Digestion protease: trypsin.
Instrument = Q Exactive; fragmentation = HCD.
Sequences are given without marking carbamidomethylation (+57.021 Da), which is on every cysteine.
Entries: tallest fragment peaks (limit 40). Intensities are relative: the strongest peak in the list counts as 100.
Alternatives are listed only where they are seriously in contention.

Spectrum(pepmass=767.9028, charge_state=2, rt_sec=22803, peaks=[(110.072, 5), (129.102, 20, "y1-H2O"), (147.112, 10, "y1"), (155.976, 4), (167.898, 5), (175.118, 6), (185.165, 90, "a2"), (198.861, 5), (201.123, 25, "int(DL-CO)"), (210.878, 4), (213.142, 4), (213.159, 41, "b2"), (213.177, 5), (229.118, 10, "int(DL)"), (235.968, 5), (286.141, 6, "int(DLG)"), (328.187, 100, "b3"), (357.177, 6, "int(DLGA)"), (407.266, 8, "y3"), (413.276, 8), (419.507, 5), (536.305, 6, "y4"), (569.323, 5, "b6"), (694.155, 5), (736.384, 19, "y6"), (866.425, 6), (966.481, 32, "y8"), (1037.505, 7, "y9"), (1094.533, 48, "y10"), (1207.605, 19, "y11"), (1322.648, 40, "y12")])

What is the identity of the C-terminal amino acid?
It is lysine (K).

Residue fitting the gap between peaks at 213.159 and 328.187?
With a residue mass of 115.027, aspartate (D) matches the gap of 115.028.

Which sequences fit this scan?
LVDLGATEAEEFLK
Certainty: very strong
Alternative assignments: nothing close

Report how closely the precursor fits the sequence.
The deviation from the calculated m/z of 767.9036 is -1.0 ppm.

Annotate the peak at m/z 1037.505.
It is y9 at m/z 1037.505: the last 9 residues (ATEAEEFLK), charge 1+.